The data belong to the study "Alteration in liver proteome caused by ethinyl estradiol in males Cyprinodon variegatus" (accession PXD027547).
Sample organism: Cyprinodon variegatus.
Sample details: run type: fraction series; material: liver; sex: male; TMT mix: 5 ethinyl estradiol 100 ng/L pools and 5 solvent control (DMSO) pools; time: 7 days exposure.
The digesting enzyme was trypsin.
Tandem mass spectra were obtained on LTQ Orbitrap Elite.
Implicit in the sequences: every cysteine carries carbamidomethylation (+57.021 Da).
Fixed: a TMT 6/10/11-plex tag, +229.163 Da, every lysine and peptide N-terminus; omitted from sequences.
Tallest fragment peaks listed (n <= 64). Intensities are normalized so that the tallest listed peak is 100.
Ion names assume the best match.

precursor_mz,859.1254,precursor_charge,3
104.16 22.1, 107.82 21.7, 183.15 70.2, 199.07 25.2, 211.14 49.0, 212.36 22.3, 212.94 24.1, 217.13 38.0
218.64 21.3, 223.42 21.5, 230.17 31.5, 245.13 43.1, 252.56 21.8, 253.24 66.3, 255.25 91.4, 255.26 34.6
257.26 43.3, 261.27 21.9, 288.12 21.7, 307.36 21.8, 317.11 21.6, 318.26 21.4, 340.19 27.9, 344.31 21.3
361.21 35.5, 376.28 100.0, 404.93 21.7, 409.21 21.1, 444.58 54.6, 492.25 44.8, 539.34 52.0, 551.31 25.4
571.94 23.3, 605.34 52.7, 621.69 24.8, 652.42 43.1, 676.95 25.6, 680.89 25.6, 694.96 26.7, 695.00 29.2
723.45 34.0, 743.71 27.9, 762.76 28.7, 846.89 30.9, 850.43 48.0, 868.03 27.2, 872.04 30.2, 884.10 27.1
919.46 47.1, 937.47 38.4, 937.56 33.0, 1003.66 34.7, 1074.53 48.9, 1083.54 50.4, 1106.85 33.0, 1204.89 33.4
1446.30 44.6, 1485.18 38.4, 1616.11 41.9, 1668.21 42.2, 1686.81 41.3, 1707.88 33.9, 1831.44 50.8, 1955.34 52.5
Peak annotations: {"intact tag": 230.17, "internal PIE": 340.19, "b(1)": 361.21, "y(1)": 376.28, "b(2)": 492.25, "y(2)": 539.34, "b(3)": 605.34, "y(3)": 652.42, "y(4)": 723.45, "b(6)": 850.43, "b(7)-H2O": 919.46, "b(7)": 937.47}
Best candidate: MMLTGSSSSPFAPIESALYK 0.90
PTMs: only the fixed ones
Molecular formula: C110[13C]8H189N23[15N]2O34S2
Calculated mass: 2574.3479 Da
Mass error: +2.5 ppm
Intensity explained: 24%
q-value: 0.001
Protein match: Transmembrane protein 38B (A0A3Q2ECP9)
Protein's organism: Cyprinodon variegatus
Residues the ladder does not order: T4-S6, S8-S16